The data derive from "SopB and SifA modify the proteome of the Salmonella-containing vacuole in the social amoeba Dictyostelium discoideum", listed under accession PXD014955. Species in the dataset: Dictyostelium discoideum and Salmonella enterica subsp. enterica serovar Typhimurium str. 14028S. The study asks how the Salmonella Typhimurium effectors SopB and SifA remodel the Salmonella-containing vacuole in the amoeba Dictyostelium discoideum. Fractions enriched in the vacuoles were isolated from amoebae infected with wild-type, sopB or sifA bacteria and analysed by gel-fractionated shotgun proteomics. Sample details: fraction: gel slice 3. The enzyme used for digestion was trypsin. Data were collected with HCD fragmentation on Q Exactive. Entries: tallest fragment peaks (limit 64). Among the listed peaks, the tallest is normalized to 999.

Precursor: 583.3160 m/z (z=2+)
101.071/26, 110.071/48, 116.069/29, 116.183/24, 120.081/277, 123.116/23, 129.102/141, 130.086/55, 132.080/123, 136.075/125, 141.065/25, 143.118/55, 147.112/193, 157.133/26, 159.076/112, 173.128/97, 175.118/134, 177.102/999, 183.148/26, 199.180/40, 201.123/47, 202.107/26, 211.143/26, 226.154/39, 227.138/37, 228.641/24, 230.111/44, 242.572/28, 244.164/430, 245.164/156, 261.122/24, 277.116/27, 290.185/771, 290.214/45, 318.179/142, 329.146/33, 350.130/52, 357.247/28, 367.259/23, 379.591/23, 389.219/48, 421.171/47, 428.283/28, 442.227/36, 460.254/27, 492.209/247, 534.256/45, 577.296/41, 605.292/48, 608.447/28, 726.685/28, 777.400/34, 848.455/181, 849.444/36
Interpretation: (cam)-FLAAYDAIPK (75%)
Ion assignments:
m/z 120.08: imm. F
m/z 129.10: y1-18
m/z 130.09: y1-17
m/z 136.08: imm. Y
m/z 147.11: y1
m/z 177.10: a1
m/z 183.15: IP-28 internal
m/z 211.14: IP internal
m/z 226.15: y2-18
m/z 227.14: y2-17
m/z 244.16: y2
m/z 290.19: a2
m/z 318.18: b2
m/z 350.13: AYD internal
m/z 357.25: y3
m/z 389.22: b3
m/z 421.17: AAYD internal
m/z 428.28: y4
m/z 460.25: b4
m/z 777.40: y7
m/z 848.46: y8